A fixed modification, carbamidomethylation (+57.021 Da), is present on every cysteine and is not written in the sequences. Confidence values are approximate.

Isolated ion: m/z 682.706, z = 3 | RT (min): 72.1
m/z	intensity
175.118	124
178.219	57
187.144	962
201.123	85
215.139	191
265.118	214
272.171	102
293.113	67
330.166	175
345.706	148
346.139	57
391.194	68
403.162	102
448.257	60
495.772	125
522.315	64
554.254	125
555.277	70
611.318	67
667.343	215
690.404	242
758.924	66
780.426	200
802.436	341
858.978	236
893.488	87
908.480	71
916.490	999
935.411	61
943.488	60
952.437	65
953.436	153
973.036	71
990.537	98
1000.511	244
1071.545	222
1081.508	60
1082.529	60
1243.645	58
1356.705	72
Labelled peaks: 175.12 (y1) | 187.14 (a2) | 201.12 (int. IS) | 215.14 (b2) | 272.17 (y2) | 330.17 (b3) | 345.71 (y6^2) | 522.32 (y4) | 690.40 (y6) | 758.92 (y13^2) | 802.44 (y14^2) | 858.98 (y15^2) | 916.49 (y16^2) | 973.04 (y17^2) | 1356.71 (b12)
Call: TLDISNNRLESLPAHLPR [firm]
Modified residues: none
Chemical formula: C88H148N28O28
Intensity explained: 59%
Taxon: Homo sapiens
Precursor neutral mass: 2045.096 Da
Residues whose order the peaks leave open: N6-L12, P13-A14, H15-L16

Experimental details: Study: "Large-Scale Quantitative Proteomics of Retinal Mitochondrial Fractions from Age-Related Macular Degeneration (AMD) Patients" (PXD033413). The biological material was derived from Homo sapiens. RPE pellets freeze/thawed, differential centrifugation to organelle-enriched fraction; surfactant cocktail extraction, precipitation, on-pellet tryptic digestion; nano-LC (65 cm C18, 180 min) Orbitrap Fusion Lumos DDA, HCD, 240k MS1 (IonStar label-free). Sample details: material: retinal pigment epithelium, organelle-enriched fraction; clinical group: no AMD (Minnesota Grading System stage 1). Digestion enzyme: trypsin. MS/MS acquired on Orbitrap Fusion Lumos.